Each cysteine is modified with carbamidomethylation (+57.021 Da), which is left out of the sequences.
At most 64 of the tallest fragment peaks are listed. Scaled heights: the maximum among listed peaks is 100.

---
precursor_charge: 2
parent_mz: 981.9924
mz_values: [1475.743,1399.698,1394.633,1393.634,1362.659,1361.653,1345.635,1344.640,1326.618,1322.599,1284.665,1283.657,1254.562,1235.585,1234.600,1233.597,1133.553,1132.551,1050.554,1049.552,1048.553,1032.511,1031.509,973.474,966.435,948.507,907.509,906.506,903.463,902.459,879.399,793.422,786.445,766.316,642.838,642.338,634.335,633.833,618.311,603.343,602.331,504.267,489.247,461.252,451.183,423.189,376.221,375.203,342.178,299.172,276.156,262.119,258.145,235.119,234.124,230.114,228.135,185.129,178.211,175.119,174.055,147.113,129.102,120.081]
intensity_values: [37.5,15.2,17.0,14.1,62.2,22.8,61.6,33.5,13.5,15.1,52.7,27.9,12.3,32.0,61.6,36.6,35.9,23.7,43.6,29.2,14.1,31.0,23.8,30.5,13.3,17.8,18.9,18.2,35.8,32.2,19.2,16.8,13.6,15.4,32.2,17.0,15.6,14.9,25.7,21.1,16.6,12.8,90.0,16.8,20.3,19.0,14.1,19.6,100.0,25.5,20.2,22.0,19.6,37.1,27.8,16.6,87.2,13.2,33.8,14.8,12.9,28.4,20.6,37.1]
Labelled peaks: 147.113 = y1, 276.156 = y2, 504.267 = y4, 618.311 = y5, 902.459 = y8, 1031.509 = y9, 1132.551 = y10, 1233.597 = y11, 1361.653 = y12, 129.102 = y1-H2O, 258.145 = y2-H2O, 1344.640 = y12-NH3, 973.474 = prec-NH3²⁺, 342.178 = int NLN, 120.081 = Imm-F, 903.463 = y8 isotope
Candidates: {"(ac)-AIN(deam)FIQTTEGNLNEVEK": "90%"}
Chemical formula: C85H135N21O32 | Monoisotopic mass: 1961.9582 Da | Matched intensity: 28% | Observed mass: 1961.970 Da | Order not fixed by the main ion series: A1-I5, G10-L12, E14-V15

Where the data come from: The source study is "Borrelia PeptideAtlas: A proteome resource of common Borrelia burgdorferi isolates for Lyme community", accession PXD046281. Sample: Borreliella burgdorferi.